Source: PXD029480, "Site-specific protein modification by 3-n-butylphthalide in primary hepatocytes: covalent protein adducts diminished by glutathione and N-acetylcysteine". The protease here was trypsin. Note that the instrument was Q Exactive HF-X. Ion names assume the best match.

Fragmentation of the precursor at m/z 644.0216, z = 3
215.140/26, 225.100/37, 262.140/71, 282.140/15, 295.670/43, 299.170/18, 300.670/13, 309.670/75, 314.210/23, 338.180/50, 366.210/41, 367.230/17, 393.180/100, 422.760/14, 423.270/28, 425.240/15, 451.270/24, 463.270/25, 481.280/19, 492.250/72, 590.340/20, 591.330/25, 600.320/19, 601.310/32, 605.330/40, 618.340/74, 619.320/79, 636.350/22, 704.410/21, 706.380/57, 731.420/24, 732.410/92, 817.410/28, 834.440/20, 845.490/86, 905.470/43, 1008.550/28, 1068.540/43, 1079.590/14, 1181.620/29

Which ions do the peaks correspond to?
- 262.140: y2
- 393.180: y3
- 492.250: y4
- 605.330: y5
- 706.380: y6
- 834.440: y7
- 905.470: y8
- 1068.540: y9
- 1181.620: y10
- 299.170: b3
- 636.350: b6
- 817.410: y7-NH3
- 282.140: b3-NH3
- 481.280: b5-H2O
- 618.340: b6-H2O
- 619.320: b6-NH3
- 309.670: b6-H2O²⁺
- 731.420: b7-H2O
- 732.410: b7-NH3
- 366.210: b7-H2O²⁺
- 845.490: b8-NH3
- 422.760: b8-H2O²⁺
- 1008.550: b9-NH3
- 1079.590: b10-NH3
- 215.140: int TL
- 225.100: int SH
- 314.210: int LIS
- 338.180: int ISH

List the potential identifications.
{"QGLISHIIYAQTLVMDK": "confident"}